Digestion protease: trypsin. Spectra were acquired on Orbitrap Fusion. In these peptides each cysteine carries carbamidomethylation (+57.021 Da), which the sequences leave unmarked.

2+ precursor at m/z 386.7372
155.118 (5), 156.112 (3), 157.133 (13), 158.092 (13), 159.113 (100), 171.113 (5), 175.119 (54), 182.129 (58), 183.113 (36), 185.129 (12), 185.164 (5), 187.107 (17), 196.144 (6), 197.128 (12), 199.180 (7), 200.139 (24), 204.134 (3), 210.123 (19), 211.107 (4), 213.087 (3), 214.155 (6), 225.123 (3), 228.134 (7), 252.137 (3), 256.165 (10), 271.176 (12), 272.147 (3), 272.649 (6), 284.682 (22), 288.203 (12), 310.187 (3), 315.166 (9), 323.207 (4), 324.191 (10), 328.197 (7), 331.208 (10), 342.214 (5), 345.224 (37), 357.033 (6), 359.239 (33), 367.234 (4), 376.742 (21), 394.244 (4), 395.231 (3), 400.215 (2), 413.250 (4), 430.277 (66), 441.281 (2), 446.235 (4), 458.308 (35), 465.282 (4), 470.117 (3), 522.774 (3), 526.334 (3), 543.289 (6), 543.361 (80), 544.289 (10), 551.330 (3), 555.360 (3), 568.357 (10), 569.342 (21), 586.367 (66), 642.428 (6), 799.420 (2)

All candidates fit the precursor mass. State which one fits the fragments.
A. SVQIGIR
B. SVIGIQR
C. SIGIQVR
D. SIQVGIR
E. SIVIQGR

Answer: A, SVQIGIR. Compare the matched b and y ions: 7 for A, 3 for B, 1 for C, 3 for D and 1 for E.

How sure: secure
Fragment ions:
m/z 158.092: y1-NH3
m/z 159.113: a2
m/z 175.119: y1
m/z 187.107: b2
m/z 271.176: y2-NH3
m/z 288.203: y2
m/z 315.166: b3
m/z 328.197: y3-NH3
m/z 345.224: y3
m/z 441.281: y4-NH3
m/z 458.308: y4
m/z 569.342: y5-NH3
m/z 586.367: y5
Probably mixed in: QVLAAIR (2+), giving b2 228.134, y3 359.239, y4 430.277, y5 543.361, y6 642.428